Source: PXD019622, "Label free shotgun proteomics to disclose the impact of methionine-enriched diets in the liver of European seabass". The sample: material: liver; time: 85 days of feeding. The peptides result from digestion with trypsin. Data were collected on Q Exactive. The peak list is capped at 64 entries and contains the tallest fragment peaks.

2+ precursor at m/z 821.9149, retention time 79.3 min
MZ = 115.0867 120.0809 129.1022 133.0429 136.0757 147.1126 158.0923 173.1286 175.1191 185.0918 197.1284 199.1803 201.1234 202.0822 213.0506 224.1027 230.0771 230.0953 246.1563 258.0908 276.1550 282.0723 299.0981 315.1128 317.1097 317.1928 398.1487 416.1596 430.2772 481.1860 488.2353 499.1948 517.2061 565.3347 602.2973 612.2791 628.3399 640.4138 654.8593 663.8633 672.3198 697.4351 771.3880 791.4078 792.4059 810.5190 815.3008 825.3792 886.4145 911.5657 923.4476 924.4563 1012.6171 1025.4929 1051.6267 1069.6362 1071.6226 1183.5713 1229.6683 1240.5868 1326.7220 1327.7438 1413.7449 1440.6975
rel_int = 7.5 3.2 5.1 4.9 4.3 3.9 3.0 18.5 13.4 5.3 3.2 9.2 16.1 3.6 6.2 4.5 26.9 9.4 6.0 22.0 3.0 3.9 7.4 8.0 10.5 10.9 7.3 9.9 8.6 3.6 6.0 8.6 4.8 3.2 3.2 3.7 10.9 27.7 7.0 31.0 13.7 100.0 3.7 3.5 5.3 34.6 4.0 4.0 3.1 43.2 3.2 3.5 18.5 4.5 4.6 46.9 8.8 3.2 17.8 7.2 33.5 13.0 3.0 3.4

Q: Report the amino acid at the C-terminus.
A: Arginine, symbol R.

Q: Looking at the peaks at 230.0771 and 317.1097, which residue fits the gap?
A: Difference 87.0326, in line with serine (S) (residue mass 87.0320).

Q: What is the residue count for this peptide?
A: The peptide is 16 residues long.

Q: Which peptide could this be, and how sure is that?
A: NDSPC[Carbamidomethyl]GTTIGPILAAR (99%)

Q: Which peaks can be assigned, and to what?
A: y1 = 175.12 | y2 = 246.16 | y3 = 317.19 | y4 = 430.28 | y6 = 640.41 | y7 = 697.44 | y8 = 810.52 | y9 = 911.57 | y10 = 1012.62 | y11 = 1069.64 | y12 = 1229.67 | y13 = 1326.72 | y13^2+ = 663.86 | y14 = 1413.74 | b2 = 230.08 | b3 = 317.11 | y1-NH3 = 158.09 | y11-H2O = 1051.63 | y13-H2O^2+ = 654.86 | b2-NH3 = 213.05 | b3-H2O = 299.10 | b8-H2O = 815.30 | a2 = 202.08 | int(SP) = 185.09 | int(PC[Carbamidomethyl]-CO) = 230.10 | int(PC[Carbamidomethyl]) = 258.09 | int(PC[Carbamidomethyl]G) = 315.11 | int(PC[Carbamidomethyl]GT) = 416.16 | int(PC[Carbamidomethyl]GTT) = 517.21 | C(cam) immonium = 133.04

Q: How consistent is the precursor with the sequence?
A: Error in ppm: +0.5 (calculated m/z 821.9145).

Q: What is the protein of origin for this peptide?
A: Aspartyl aminopeptidase (dnpep, A0A8C4I9X2), residues 439 to 454.

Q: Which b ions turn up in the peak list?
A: b2 and b3.